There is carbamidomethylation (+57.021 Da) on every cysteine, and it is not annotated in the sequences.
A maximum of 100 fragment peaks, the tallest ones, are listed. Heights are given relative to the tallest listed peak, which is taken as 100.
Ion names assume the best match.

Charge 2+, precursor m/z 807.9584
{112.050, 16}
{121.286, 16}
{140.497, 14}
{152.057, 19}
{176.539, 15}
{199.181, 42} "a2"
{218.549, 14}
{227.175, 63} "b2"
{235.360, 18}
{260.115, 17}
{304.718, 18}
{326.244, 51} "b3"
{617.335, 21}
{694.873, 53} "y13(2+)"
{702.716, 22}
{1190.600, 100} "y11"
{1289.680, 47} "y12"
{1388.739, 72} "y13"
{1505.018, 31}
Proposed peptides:
- IIVVSDEVAADTVRK 60%

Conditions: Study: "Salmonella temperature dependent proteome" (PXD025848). Sample origin: Salmonella enterica subsp. enterica serovar Typhimurium str. 14028S. Sample details: strain: 14028s (NCTC 12023); genotype: wild type; material: whole cell lysate; treatment: growth temperature 20 °C; medium: LB medium. Proteins were digested with trypsin. Analysis was carried out on Q Exactive.